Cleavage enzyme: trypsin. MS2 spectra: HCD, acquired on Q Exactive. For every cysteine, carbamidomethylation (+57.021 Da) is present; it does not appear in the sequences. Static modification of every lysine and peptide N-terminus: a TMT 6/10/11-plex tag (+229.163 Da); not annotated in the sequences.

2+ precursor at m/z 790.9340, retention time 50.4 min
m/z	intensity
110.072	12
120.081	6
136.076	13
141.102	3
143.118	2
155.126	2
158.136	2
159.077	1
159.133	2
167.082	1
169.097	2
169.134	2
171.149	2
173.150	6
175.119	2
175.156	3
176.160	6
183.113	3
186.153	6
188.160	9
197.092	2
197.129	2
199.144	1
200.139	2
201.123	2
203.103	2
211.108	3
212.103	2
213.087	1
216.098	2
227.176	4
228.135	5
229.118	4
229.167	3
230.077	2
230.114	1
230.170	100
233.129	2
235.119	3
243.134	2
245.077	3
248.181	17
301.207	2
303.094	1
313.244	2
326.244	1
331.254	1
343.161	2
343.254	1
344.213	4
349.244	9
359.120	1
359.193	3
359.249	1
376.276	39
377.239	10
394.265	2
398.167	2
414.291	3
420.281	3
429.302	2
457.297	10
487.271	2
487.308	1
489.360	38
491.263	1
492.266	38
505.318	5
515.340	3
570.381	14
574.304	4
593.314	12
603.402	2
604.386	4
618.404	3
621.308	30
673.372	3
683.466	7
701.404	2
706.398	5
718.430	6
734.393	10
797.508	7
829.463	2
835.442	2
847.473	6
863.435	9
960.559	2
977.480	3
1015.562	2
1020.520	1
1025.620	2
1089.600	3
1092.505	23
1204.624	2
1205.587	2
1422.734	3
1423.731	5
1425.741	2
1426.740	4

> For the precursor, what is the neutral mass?
By the relation M = (m/z − 1.00728) × 2, M is 1579.853 Da.

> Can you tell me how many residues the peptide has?
9 residues in total.

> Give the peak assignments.
376.276 -> y1, 489.360 -> y2, 604.386 -> y3, 718.430 -> y4, 847.473 -> y5, 960.559 -> y6, 1089.600 -> y7, 1204.624 -> y8, 377.239 -> b1, 492.266 -> b2, 621.308 -> b3, 734.393 -> b4, 863.435 -> b5, 977.480 -> b6, 1092.505 -> b7, 1205.587 -> b8, 359.249 -> y1-NH3, 701.404 -> y4-NH3, 829.463 -> y5-H2O, 349.244 -> a1, 593.314 -> a3, 706.398 -> a4, 835.442 -> a5, 201.123 -> internal DI-CO, 229.118 -> internal DI, 230.077 -> internal ND, 243.134 -> internal EI, 245.077 -> internal DE, 343.161 -> internal NDI, 359.120 -> internal END, 120.081 -> immonium F, 230.170 -> tag ion

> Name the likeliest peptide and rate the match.
1) FDEIENDIK (0.99)

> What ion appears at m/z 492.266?
The annotation at m/z 492.266 is b2, which stands for the first 2 residues (FD), charge 1+.

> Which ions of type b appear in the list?
b1, b2, b3, b4, b5, b6, b7 and b8.

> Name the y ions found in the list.
y1, y2, y3, y4, y5, y6, y7 and y8.

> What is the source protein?
Alpha/beta hydrolase, putative (PF3D7_1143000, C6S3G2), residues 170 to 178.